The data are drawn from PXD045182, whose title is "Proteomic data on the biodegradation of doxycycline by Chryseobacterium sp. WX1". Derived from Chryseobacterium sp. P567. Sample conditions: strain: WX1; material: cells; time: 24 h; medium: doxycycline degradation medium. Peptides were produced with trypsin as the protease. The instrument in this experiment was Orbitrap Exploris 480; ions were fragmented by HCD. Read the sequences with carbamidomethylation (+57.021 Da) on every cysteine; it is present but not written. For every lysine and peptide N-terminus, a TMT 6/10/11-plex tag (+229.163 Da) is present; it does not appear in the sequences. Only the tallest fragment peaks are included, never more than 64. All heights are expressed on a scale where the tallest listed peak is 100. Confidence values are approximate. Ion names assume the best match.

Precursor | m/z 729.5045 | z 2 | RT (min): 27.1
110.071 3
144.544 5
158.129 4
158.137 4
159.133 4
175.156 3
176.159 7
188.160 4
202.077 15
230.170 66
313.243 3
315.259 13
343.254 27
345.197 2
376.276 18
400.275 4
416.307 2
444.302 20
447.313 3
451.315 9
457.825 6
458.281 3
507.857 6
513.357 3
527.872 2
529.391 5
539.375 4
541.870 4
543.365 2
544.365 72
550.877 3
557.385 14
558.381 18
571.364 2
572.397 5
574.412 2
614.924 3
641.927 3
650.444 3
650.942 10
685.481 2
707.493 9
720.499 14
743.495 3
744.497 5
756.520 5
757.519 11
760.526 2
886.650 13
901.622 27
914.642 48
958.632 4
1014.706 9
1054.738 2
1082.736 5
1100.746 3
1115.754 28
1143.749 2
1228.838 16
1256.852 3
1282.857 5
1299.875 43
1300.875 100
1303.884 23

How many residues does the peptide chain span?
7 residues in total.

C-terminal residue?
K = lysine.

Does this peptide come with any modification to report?
No modification to report.

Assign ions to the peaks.
y_3+ at 544.365 | intact tag at 230.170 | b_4+ at 914.642 | y_6+ at 1115.754 | y_4+ at 901.622 | b_1+ at 343.254 | b_2+ at 444.302 | y_6++ at 558.381 | y_1+ at 376.276 | b_3+ at 557.385 | precursor-H2O++ at 720.499 | a_1+ at 315.259 | a_4+ at 886.650 | y_5+ at 1014.706 | y_4++ at 451.315 | b_4++ at 457.825 | y_5++ at 507.857 | b_6+ at 1082.736 | a_3+ at 529.391 | int TIK at 572.397 | b_3-H2O+ at 539.375 | b_6++ at 541.870 | y_2+ at 447.313 | a_2+ at 416.307 | a_6+ at 1054.738

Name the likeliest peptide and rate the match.
#1 LTIKPAK (99%)

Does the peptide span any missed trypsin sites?
No site was missed.

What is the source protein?
Multifunctional fusion protein (lpxC, A0A0N1KRP6, Chryseobacterium indologenes), residues 27 to 33 (shared; other genes: 1).

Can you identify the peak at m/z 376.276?
m/z 376.276 represents y_1+, namely the last residue (K), charge 1+.